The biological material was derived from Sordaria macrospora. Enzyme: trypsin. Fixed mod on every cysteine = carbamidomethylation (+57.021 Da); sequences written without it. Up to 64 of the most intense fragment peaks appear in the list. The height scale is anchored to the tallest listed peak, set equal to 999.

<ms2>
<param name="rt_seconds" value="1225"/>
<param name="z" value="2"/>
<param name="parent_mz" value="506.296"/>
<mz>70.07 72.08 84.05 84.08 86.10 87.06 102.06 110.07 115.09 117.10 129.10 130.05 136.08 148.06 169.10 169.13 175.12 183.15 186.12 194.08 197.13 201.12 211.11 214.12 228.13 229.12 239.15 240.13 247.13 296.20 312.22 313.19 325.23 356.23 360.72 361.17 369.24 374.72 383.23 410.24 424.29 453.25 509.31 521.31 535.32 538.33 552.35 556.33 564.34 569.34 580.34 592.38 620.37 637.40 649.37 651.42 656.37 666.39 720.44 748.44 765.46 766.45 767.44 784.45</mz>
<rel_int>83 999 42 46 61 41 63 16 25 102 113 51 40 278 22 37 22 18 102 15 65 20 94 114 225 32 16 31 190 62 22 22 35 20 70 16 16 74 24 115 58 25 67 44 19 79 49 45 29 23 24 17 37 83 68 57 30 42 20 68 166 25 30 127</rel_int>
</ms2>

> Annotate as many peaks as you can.
72.08: imm(V), 148.06: y1, 228.13: b2, 247.13: y2, 765.46: b7, 784.45: y7, 410.24: int PVVN, 214.12: int VN, 186.12: int VN-CO, 211.11: b2-NH3, 70.07: imm(P), 374.72: b7-NH3^2, 748.44: b7-NH3, 509.31: int PVVNV, 197.13: int PV, 102.06: imm(E), 296.20: int PVV, 424.29: int KPVV, 651.42: b6, 130.05: y1-H2O, 552.35: b5, 84.08: imm(K-NH3), 84.05: imm(E-H2O), 87.06: imm(N), 169.13: int PV-CO, 325.23: int KPV, 229.12: y2-H2O, 767.44: y7-NH3, 656.37: y6, 766.45: y7-H2O, 383.23: b7^2, 313.19: int VVN, 356.23: b3, 535.32: b5-NH3, 361.17: y3

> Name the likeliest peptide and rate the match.
  VQKPVVNVE: very high, 99%

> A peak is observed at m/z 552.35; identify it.
mz=552.35; ion=b5; description=the first 5 residues (VQKPV), charge 1+